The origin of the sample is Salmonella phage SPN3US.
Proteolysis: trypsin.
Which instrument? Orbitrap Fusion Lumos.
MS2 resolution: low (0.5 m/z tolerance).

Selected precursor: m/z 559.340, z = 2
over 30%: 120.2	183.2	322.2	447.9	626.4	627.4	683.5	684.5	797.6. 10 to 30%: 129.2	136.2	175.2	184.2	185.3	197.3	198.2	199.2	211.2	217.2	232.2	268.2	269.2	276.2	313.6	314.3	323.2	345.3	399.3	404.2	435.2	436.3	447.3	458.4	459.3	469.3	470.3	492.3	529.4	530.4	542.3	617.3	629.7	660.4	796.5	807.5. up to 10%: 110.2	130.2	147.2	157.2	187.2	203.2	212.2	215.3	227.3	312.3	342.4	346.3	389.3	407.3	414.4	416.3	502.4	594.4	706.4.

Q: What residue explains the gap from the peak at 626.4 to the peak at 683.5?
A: The step is 57.1; glycine (G) has residue mass 57.0 and matches it.

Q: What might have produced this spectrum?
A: (-17.03)-QLPLGPALLGR
Match probability: 99%

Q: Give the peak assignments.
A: 157.2 (y_1-H2O) | 175.2 (y_1) | 232.2 (y_2) | 322.2 (b_3) | 342.4 (y_7^2+) | 345.3 (y_3) | 407.3 (a_4) | 435.2 (b_4) | 458.4 (y_4) | 492.3 (b_5) | 529.4 (y_5) | 626.4 (y_6) | 660.4 (b_7) | 683.5 (y_7) | 796.5 (y_8)